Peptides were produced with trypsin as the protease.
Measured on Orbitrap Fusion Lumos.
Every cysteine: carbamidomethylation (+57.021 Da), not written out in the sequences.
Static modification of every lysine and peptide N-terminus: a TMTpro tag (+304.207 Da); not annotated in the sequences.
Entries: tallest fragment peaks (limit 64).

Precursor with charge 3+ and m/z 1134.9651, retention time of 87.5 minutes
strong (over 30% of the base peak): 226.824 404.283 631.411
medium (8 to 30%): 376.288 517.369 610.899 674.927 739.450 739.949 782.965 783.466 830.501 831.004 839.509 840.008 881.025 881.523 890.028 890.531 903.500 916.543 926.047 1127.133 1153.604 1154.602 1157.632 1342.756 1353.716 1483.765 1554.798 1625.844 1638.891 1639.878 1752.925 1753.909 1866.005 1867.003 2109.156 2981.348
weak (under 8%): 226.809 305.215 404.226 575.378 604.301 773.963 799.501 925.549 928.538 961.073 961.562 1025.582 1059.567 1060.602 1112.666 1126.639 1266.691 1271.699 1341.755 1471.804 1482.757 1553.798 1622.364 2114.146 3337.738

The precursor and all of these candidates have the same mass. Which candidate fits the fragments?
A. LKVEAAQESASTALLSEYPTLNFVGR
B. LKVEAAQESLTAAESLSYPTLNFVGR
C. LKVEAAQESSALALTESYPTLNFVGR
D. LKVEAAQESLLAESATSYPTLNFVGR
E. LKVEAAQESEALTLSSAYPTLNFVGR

B fits best.

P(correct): 0.98
Peak labels: 305.215 tag ion | 575.378 b5(2+) | 610.899 b6(2+) | 674.927 b7(2+) | 739.450 b8(2+) | 739.949 b8(2+) iso1 | 773.963 b9-H2O(2+) | 782.965 b9(2+) | 783.466 b9(2+) iso1 | 830.501 b10-H2O(2+) | 831.004 b10-NH3(2+) | 839.509 b10(2+) | 840.008 b10(2+) iso1 | 881.025 b11-H2O(2+) | 881.523 b11-NH3(2+) | 890.028 b11(2+) | 890.531 b11(2+) iso1 | 903.500 y8 | 916.543 b12-H2O(2+) | 925.549 b12(2+) | 926.047 b12(2+) iso1 | 961.073 b13(2+) | 1025.582 b14(2+) | 1060.602 b15-NH3(2+) | 1153.604 y10 | 1154.602 y10 iso1 | 1266.691 y11 | 1353.716 y12 | 1482.757 y13 | 1483.765 y13 iso1 | 1553.798 y14 | 1554.798 y14 iso1
Probable second peptide in the scan: VINPAEAIVNLNLAEQTR [z=2] - 404.226 y3 | 517.369 b2 | 631.411 b3 | 799.501 b5 | 928.538 b6 | 1112.666 b8 | 1157.632 y10 | 1341.755 y12 | 1638.891 y15 | 1752.925 y16 | 1866.005 y17